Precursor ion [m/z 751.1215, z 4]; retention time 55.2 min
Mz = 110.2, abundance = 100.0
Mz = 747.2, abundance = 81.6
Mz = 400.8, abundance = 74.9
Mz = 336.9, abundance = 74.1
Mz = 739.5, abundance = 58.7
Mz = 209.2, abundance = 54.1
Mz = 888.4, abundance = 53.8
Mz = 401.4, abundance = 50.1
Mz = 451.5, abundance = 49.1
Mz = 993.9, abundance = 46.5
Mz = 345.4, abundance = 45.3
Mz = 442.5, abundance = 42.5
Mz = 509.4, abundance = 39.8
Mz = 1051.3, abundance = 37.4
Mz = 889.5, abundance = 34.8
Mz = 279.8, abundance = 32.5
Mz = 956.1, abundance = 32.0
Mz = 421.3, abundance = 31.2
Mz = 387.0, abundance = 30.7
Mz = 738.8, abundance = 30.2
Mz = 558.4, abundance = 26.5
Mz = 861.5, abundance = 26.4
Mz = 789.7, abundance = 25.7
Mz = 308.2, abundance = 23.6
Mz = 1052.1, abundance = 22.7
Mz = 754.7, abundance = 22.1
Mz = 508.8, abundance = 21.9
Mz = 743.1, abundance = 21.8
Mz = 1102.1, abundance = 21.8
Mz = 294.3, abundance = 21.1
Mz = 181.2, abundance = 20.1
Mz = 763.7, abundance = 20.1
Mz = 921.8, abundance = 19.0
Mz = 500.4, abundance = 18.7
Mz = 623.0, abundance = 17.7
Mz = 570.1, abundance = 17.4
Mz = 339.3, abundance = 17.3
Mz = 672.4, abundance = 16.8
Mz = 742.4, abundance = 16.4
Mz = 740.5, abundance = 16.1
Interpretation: HAVIHNQTN(deam)GSTYTPLQHIHSGQGQFK
Confidence: 65%
Competing matches: HAVIHNQTNGSTYTPLQ(deam)HIHSGQGQFK, 5%; HAVIHNQTNGSTYTPLQHIHSGQGQ(deam)FK, 5%
The peaks do not settle the modification site.
Measured neutral mass: 3000.457 Da
Assigned peaks (best match): 110.2: immonium H, 400.8: b7 2+, 336.9: b6 2+, 209.2: b2, 888.4: y8, 451.5: b8 2+, 993.9: y18 2+, 1051.3: y19 2+, 889.5: y8 iso1, 279.8: b5 2+, 421.3: b4, 738.8: y13 2+, 558.4: b5, 789.7: y14 2+, 308.2: b3, 508.8: b9 2+, 294.3: y2, 181.2: a2, 763.7: b14 2+, 921.8: y16 2+, 570.1: y10 2+, 672.4: b6

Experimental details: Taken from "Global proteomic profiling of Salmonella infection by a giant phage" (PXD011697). Experimental condition: organism: Salmonella enterica serovar Typhimurium; material: cells; medium: M9CA medium with glucose. Protease: trypsin. Mass spectrometer: Orbitrap Fusion Lumos. Fragments were measured at unit resolution, so match them within 0.5 m/z.